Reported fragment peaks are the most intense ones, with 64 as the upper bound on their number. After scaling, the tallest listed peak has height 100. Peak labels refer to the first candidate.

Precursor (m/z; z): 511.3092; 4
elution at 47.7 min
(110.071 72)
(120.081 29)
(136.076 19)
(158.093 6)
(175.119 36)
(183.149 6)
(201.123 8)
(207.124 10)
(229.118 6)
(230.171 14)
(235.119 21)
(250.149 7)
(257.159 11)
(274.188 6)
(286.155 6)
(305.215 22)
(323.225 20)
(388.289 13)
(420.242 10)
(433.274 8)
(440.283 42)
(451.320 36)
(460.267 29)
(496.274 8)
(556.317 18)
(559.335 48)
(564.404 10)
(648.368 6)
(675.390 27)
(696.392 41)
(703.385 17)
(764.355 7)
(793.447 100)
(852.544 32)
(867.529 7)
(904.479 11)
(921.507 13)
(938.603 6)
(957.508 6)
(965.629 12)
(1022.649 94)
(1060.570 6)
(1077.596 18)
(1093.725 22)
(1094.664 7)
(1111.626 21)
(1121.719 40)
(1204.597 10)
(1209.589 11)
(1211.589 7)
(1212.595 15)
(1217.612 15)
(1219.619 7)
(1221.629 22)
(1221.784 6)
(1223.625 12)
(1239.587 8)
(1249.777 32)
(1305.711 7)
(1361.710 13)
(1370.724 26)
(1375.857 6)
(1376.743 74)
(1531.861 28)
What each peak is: y1 175.119; y2 274.188; y3 460.267; y4 559.335; y5 696.392; y6 793.447; y7 921.507; y9 1077.596; y11 1305.711; b2 852.544; b3 965.629; b4 1022.649; b5 1121.719; b6 1249.777; y1-NH3 158.093; y2-NH3 257.159; y7-NH3 904.479; y9-NH3 1060.570; a5 1093.725; a6 1221.784; int(DI-CO) 201.123; int(PH-CO) 207.124; int(DI) 229.118; int(PH) 235.119; int(VW) 286.155; Imm-H 110.071; intact tag 305.215
Rank 1: [+304.2071]-K[+304.2071]DIGVQPHVWVR
Reliability: secure
Error: -0.3 ppm
Matched intensity: 54%
Bonds covered: 11 of 11
Observed mass: 2041.208 Da
Residues the ladder does not order: none

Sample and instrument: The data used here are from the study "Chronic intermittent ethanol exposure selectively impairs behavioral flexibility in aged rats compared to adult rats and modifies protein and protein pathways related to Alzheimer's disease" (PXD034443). Species: Rattus norvegicus. Sample details: material: hippocampus; time: young adult (8 weeks old at start); tmt mix: ethanol gavage and water gavage rats; fraction: 14. For digestion, trypsin was used. Measured on Q Exactive HF.